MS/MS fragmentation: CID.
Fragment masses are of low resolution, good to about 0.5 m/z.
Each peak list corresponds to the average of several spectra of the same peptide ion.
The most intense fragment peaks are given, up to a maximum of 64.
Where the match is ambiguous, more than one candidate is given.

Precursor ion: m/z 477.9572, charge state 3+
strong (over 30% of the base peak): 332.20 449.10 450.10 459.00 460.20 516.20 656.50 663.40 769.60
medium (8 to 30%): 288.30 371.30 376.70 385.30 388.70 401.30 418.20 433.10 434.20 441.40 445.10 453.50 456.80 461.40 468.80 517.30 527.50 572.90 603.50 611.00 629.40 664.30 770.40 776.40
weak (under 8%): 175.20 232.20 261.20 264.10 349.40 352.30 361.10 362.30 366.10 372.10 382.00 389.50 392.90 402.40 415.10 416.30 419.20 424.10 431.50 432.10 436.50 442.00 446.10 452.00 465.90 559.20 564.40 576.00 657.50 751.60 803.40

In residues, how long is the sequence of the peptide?
Residues: 12.

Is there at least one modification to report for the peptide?
The answer is no.

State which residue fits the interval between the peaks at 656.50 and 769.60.
The difference is 113.10, which corresponds to leucine or isoleucine (L/I), residue mass 113.08.

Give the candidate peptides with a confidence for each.
#1 KTIIAELFDLIR | almost certain, 99%

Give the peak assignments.
y4 or b9(2+) = 516.20 | y5 = 663.40 | b8(2+) = 459.00 | b6 = 656.50 | y5(2+) = 332.20 | b7 = 769.60 | b7(2+) = 385.30 | y2 = 288.30 | y3 = 401.30 | b10(2+) = 572.90 | y6(2+) = 388.70 | y7(2+) = 453.50 | b5 = 527.50 | b11(2+) = 629.40 | y6 = 776.40 | b7+i = 770.40 | y5+i = 664.30 | b6+i = 657.50 | y1 = 175.20 | y3+i = 402.40 | b7-H2O = 751.60

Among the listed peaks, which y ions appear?
y1, y2, y3, y5, y6 and y7.

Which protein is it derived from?
Pumilio homology domain family member 6 (puf6, Q9UU76), residues 152 to 163.

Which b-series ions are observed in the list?
b5, b6, b7, b8, b10 and b11.

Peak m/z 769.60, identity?
Peak at m/z 769.60, assigned b7: the first 7 residues (KTIIAEL), charge 1+.